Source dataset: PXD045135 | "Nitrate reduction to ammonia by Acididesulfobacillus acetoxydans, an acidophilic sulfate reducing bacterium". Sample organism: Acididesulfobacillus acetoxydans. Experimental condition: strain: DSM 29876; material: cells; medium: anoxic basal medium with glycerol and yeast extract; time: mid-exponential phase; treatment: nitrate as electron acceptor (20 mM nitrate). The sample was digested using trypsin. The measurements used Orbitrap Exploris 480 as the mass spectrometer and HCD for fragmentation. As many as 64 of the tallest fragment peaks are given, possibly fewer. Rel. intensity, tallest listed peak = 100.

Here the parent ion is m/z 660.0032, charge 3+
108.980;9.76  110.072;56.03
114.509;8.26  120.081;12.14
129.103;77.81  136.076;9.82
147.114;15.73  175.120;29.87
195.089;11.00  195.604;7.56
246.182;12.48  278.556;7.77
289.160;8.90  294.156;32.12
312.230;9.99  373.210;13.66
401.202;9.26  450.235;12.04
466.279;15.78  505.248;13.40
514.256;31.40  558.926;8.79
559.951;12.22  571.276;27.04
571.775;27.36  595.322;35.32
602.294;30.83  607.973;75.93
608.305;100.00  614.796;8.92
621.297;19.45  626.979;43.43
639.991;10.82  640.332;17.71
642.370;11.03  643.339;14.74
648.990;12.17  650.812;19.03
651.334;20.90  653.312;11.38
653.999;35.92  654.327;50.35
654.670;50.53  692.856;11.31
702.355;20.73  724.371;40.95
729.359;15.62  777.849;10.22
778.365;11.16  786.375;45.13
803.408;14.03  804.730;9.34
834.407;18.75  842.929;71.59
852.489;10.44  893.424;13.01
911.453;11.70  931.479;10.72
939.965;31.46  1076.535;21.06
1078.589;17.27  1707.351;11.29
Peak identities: 608.305 is y14+++ isotope | 129.103 is a2 | 607.973 is y14+++ | 842.929 is y13++ | 110.072 is imm H | 654.327 is parent-NH3+++ | 786.375 is y12++ | 626.979 is y15+++ | 724.371 is y5 | 653.999 is parent-H2O+++ | 595.322 is y4 | 294.156 is b3 | 939.965 is y15++ | 514.256 is b9++ | 175.120 is y1 | 571.775 is b10++ isotope | 571.276 is b10++ | 650.812 is y10++ | 834.407 is y13-NH3++ | 466.279 is y3 | 505.248 is b9-H2O++ | 893.424 is b15-H2O++ | 911.453 is y14++ | 195.089 is int GH | 136.076 is imm Y | 289.160 is y4-H2O++
Putative IDs: {"VGHIDRGYENLEEKYR": 0.99}
Chemical formula: C86H132N26O28
Explained intensity: 65%
Bond coverage: 11 of 15
Protein's organism: Acididesulfobacillus acetoxydans
Neutral mass: 1976.988 Da
Residues whose order the peaks leave open: D5-R6, G7-E9, K14-Y15